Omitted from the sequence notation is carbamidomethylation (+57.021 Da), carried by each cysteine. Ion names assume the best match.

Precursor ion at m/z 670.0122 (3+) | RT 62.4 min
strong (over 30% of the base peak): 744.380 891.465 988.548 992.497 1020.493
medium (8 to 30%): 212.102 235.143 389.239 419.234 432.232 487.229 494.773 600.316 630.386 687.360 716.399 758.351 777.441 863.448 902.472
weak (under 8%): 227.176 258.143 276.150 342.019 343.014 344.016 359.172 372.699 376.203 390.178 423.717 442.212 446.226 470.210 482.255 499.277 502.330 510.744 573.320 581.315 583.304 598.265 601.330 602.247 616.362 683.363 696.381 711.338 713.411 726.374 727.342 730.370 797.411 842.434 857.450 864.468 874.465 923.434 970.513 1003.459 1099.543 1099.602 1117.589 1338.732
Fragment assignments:
- internal-PN, 212.102
- internal-LL, 227.176
- a2, 235.143
- y2-H2O, 258.143
- y2, 276.150
- internal-PNF, 359.172
- b7 2+, 372.699
- y3, 389.239
- internal-NFQ, 390.178
- b3, 419.234
- b8 2+, 446.226
- internal-PNFQ, 487.229
- y8 2+, 494.773
- y4, 502.330
- b9 2+, 510.744
- b5, 573.320
- internal-PNFQL, 600.316
- y5, 630.386
- b6, 687.360
- b7-H2O, 726.374
- b7-NH3, 727.342
- b7, 744.380
- y6, 777.441
- y7-NH3, 874.465
- y8, 988.548
- a9, 992.497
- b9-NH3, 1003.459
- b9, 1020.493
- b10-H2O, 1099.543
- y9, 1117.589
Proposed sequence: YVRPGNGFEPNFQLLEK - 99%
Measured neutral mass: 2007.015 Da

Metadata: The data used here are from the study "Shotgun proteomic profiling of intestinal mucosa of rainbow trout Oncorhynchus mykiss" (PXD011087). Source species: Oncorhynchus mykiss. The peptides result from digestion with trypsin. Mass spectrometer: TripleTOF 5600.